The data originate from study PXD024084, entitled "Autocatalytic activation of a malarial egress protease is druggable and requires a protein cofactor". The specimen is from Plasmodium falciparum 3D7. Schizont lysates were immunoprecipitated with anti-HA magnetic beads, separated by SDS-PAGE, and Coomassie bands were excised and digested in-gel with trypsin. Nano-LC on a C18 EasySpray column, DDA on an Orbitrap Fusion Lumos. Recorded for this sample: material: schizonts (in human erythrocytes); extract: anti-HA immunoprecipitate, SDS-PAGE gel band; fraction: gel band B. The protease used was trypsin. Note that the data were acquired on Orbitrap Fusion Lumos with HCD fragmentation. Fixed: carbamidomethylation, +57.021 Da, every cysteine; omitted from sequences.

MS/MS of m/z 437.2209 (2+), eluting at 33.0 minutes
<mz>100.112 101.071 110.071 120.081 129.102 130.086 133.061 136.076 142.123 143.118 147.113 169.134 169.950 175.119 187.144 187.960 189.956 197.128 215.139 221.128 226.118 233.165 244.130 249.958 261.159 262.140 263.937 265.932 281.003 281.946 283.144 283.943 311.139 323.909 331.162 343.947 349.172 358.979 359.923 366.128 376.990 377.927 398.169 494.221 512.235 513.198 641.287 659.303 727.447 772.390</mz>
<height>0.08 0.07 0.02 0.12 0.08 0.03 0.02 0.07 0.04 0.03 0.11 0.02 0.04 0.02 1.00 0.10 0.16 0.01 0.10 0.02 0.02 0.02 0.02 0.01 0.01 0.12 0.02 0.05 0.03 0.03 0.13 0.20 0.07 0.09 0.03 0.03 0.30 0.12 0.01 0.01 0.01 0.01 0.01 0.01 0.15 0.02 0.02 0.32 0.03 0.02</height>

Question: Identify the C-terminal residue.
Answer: Lysine, symbol K.

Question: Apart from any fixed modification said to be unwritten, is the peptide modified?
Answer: No modifications to list.

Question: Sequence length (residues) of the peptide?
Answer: Peptide length = 7 residues.

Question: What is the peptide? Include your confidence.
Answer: TIFYSDK
ID confidence: 99%

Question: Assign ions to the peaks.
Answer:
y1+ 147.113
y2+ 262.140
y3+ 349.172
y4+ 512.235
y5+ 659.303
y6+ 772.390
b2+ 215.139
y1-H2O+ 129.102
y1-NH3+ 130.086
y2-H2O+ 244.130
y3-H2O+ 331.162
y4-H2O+ 494.221
y5-H2O+ 641.287
b2-H2O+ 197.128
a2+ 187.144
internal IF-CO 233.165
internal IF 261.159
internal FY-CO 283.144
internal FY 311.139
internal YSD 366.128
internal FYS 398.169
internal FYSD 513.198
imm(F) 120.081
imm(Y) 136.076

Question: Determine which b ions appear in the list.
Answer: b2.

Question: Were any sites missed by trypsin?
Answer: Zero missed sites.